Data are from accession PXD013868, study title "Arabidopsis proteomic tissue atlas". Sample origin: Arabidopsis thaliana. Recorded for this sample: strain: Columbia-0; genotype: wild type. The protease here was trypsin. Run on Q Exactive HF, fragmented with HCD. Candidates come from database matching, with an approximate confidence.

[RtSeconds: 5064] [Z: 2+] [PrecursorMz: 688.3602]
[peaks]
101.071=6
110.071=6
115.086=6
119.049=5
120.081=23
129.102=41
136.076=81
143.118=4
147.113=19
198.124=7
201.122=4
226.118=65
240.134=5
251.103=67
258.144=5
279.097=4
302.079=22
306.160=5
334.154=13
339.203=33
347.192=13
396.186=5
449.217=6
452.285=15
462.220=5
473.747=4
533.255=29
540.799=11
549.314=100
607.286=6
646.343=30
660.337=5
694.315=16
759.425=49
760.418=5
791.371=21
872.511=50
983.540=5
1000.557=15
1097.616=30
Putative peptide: DYPQLLIADAEK
Match probability: 0.99
Modifications: none
Formula: C62H98N14O21
Monoisotopic mass: 1374.7031 Da
Mass error: +2.0 ppm
Share of listed intensity explained: 81%
Backbone bonds with an ion: 9 of 11
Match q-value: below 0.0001
Measured neutral mass: 1374.706 Da
Ion assignments: 101.071: Q immonium, 129.102: y1-H2O, 136.076: Y immonium, 147.113: y1, 198.124: internal PQ-CO, 226.118: internal PQ, 251.103: a2, 258.144: y2-H2O, 279.097: b2, 339.203: internal PQL, 347.192: y3, 452.285: internal PQLL, 462.220: y4, 533.255: y5, 540.799: y10-NH3^2, 549.314: y10^2, 646.343: y6, 759.425: y7, 872.511: y8, 983.540: y9-NH3, 1000.557: y9, 1097.616: y10